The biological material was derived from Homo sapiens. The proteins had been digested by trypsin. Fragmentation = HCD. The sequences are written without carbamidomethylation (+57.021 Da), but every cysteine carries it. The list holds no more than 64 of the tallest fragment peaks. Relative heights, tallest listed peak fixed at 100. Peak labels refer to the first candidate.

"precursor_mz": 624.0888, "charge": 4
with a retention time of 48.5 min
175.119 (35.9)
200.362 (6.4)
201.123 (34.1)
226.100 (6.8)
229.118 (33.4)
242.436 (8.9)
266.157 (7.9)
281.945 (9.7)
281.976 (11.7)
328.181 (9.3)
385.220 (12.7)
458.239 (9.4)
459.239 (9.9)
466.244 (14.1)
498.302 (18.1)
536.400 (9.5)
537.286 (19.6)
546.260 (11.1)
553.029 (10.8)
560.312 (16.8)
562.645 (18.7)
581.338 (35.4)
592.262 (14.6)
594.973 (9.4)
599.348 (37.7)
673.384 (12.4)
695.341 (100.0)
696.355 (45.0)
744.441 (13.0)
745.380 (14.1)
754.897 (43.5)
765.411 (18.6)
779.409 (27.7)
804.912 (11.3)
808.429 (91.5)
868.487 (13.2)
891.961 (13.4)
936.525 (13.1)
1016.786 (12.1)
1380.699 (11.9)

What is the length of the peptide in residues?
A total of 22 residues.

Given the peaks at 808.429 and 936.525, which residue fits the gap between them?
It works out to 128.096, which fits lysine (K) (residue mass 128.095).

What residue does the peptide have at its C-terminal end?
R (arginine).

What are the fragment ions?
175.119 y1 | 201.123 internal LS | 229.118 internal ID | 385.220 b3 | 466.244 y4 | 498.302 b4 | 537.286 y5 | 562.645 b14+++ | 581.338 b5-H2O | 599.348 b5 | 695.341 y7 | 754.897 y13++ | 779.409 b13++ | 808.429 y8 | 868.487 b8-H2O | 936.525 y9 | 1380.699 y12

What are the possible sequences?
RIDITLSSVKCFHKLASAYGAR (99%)

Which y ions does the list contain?
y1, y4, y5, y7, y8, y9, y12 and y13.

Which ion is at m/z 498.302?
Assignment for m/z 498.302: b4, i.e. the first 4 residues (RIDI), charge 1+.